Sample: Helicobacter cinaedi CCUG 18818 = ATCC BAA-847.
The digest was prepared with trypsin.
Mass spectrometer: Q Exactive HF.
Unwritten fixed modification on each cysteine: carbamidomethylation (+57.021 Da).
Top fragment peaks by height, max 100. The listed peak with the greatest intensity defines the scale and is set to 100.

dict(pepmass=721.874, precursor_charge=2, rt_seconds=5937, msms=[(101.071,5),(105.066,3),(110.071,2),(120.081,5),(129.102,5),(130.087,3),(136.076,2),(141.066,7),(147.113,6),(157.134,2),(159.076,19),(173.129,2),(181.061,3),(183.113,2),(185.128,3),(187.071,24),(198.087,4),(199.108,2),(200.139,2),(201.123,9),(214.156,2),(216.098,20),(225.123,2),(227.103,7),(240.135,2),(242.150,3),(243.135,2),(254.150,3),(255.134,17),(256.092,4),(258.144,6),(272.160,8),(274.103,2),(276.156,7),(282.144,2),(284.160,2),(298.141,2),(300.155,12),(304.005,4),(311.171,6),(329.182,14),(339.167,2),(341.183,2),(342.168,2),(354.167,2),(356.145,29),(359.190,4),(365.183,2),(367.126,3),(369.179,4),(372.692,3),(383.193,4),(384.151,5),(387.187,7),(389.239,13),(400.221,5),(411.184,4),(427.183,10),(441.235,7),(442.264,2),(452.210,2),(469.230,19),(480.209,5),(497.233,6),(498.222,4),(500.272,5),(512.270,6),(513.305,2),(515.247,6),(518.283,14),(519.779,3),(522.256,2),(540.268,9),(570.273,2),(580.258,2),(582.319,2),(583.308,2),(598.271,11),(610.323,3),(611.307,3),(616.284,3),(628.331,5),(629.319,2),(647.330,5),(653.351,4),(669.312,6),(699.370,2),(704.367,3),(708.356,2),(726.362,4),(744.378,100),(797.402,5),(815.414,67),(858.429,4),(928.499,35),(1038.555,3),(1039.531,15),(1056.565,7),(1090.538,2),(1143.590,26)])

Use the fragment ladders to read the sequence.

Precursor m/z = 721.874, charge = 2+, neutral mass = 1441.733 Da.

y series, C-terminal residue first, counted from water plus a proton (19.018):
y1 147.113: +128.095 = K
y2 276.156: +129.043 = E
y3 389.239: +113.083 = L/I
y4 518.283: +129.044 = E
y5 647.330: +129.047 = E
y6 744.378: +97.048 = P
y7 815.414: +71.036 = A
y8 928.499: +113.085 = L/I
y9 1056.565: +128.066 = Q
y10 1143.590: +87.025 = S
Last y -> MH+ (whole peptide): 299.15 = maybe L/I + W; order not shown

b series, read from the N-terminus, beginning at a proton (1.007):
b(n) 187.071: +186.064 = maybe W, or A + D, or E + G; order not shown
b(n) 300.155: +113.084 = L/I
b(n) 387.187: +87.032 = S
b(n) 515.247: +128.060 = Q
b(n) 628.331: +113.084 = L/I
b(n) 699.370: +71.039 = A

The steps fix [186.064 Da]LSQLAPEELEK, where a mass stands for residues that they leave open. Any L could be I.

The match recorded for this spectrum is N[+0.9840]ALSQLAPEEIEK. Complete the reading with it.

The gap of 186.064 is N[+0.9840]A, calculated 186.064.
Its calculated mass is 1441.730 Da, and the precursor gives 1441.733.

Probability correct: 0.99
Fragment annotation:
744.378 y6
815.414 y7
928.499 y8
356.145 PEE internal
1143.590 y10
187.071 b2
216.098 SQ internal
159.076 a2
469.230 PEEI internal
1039.531 y9-17
329.182 LSQ internal
518.283 y4
389.239 y3
300.155 b3
598.271 PEEIE internal
427.183 APEE internal
201.123 LS internal
272.160 a3
227.103 PE internal
387.187 b4
276.156 y2
1056.565 y9
311.171 LSQ-18 internal
258.144 y2-18
515.247 b5
497.233 b5-18
147.113 y1
628.331 b6
500.272 y4-18
129.102 y1-18
797.402 y7-18
647.330 y5
101.071 imm Q
400.221 ALSQ internal
726.362 y6-18
359.190 a4
498.222 b5-17
369.179 b4-18
198.087 SQ-18 internal
372.692 y6(2+)
519.779 y9-18(2+)
1038.555 y9-18
130.087 y1-17
242.150 QL internal
610.323 b6-18
611.307 b6-17
185.128 AL internal
243.135 EI internal
173.129 LS-28 internal
183.113 LS-18 internal
629.319 y5-18
214.156 QL-28 internal
442.264 LSQL internal
225.123 EI-18 internal
157.134 AL-28 internal
282.144 b3-18
298.141 APE internal
699.370 b7
199.108 PE-28 internal